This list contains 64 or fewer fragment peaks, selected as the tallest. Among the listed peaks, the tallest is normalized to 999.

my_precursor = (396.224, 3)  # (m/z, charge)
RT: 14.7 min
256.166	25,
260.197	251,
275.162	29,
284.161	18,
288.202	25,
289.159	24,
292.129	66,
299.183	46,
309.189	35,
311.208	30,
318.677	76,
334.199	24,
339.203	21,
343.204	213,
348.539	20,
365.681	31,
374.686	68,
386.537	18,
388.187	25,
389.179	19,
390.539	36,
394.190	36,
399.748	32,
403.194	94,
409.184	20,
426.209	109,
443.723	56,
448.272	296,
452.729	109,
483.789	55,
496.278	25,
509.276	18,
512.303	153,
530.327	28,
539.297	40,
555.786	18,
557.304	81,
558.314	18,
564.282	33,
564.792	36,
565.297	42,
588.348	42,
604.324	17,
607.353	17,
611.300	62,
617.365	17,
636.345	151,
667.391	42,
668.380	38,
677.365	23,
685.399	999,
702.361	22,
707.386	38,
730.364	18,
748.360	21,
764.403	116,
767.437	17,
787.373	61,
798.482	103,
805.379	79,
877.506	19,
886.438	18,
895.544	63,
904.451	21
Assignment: YGAPLPGRDIK
P(correct): 99%
Not ruled out: none close
Molecular formula: C54H87N15O15 | Calculated monoisotopic mass: 1185.6506 Da | Cleavages seen: 7 of 10 | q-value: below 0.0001 | Residues whose order the peaks leave open: G7-D9, I10-K11
Peaks accounted for: 260.197 -> y2 | 292.129 -> b3 | 299.183 -> y8 3+ | 334.199 -> y6-H2O 2+ | 339.203 -> internal GAPL | 343.204 -> y6 2+ | 389.179 -> b4 | 399.748 -> y7 2+ | 426.209 -> internal PGRD | 448.272 -> y8 2+ | 483.789 -> y9 2+ | 512.303 -> y10 2+ | 539.297 -> internal PGRDI | 588.348 -> y5 | 636.345 -> internal PLPGRD | 667.391 -> y6-H2O | 668.380 -> y6-NH3 | 685.399 -> y6 | 798.482 -> y7 | 895.544 -> y8

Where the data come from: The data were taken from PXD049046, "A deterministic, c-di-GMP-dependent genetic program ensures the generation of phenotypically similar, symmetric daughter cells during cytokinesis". Sampled organism(s): Myxococcus xanthus. Sample conditions: material: cells; treatment: biotin 100 µM and cephalexin 35 µg/ml; time: 4 h; medium: 1% CTT liquid medium; extract: streptavidin enrichment of biotinylated proteins, on-bead tryptic digest. Digest: trypsin. How were the spectra acquired? On Orbitrap Exploris 480, using HCD.